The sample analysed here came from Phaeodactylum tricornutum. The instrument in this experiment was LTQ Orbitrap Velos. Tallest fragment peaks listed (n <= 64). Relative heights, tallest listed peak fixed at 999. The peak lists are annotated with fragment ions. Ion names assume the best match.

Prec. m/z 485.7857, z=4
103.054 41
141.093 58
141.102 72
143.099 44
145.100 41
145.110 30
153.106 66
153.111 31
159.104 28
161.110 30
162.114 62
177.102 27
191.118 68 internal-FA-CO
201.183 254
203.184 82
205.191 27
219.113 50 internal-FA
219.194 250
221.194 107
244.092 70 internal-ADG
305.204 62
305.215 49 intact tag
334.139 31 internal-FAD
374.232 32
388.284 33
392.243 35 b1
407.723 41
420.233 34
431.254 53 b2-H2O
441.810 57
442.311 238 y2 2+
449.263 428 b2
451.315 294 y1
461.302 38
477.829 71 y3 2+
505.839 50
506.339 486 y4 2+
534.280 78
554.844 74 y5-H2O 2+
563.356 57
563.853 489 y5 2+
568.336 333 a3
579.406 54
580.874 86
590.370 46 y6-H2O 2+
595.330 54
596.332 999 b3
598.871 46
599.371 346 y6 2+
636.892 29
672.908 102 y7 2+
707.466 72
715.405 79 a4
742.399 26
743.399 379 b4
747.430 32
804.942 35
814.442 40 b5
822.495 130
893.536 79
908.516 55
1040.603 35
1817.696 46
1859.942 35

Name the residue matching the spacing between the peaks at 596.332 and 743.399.
The two peaks differ by 147.067; this matches phenylalanine (F), residue mass 147.068.

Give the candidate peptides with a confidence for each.
(itraq8)-SGFFADGAK(itraq8)K(itraq8)
Assignment confidence: very high
Alternative assignments: none

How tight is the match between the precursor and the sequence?
The m/z calculates to 485.7897, so the error is -8.1 ppm.

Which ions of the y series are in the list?
y1, y2, y3, y4, y5, y6 and y7.